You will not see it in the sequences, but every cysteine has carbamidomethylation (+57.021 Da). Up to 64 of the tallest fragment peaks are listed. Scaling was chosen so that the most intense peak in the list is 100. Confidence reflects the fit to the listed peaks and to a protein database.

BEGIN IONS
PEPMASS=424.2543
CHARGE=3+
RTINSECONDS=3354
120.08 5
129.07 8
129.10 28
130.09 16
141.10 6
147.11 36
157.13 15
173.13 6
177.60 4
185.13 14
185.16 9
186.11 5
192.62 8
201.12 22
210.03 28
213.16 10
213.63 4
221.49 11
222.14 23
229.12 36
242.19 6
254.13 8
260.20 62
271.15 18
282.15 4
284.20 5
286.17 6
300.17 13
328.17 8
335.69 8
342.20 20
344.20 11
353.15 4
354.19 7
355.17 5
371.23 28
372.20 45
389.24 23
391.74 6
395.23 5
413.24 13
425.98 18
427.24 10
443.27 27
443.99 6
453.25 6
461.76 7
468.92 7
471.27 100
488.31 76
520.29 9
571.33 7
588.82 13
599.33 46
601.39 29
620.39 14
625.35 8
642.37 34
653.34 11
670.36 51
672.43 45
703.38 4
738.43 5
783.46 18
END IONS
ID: NRTVQAIVELK
Match confidence: 0.99
Also possible: n/a
Molecular formula: C55H99N17O17 | Precursor error: +0.5 ppm | Share of listed intensity explained: 79% | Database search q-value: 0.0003 | Observed mass: 1269.741 Da | Cleavage: one end was not made by the enzyme
Peak identities: 129.10 y1-H2O, 130.09 y1-NH3, 147.11 y1, 157.13 internal AI-CO, 173.13 internal TV-CO, 177.60 b3-H2O^2, 185.13 internal AI, 185.16 internal IV-CO, 201.12 internal TV, 213.16 internal IV, 229.12 internal VE, 242.19 y2-H2O, 254.13 b2-NH3, 260.20 y2, 271.15 b2, 284.20 internal AIV, 300.17 b5^2, 335.69 b6^2, 342.20 internal IVE, 344.20 a3, 354.19 b3-H2O, 355.17 b3-NH3, 371.23 y3-H2O, 372.20 b3, 389.24 y3, 391.74 y7-H2O^2, 413.24 internal AIVE, 443.27 a4, 453.25 b4-H2O, 471.27 b4, 488.31 y4, 571.33 a5, 599.33 b5, 601.39 y5, 642.37 a6, 653.34 b6-NH3, 670.36 b6, 672.43 y6

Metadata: The protease used was trypsin. Peptides were fragmented with HCD and the spectra were recorded on Orbitrap Exploris 480.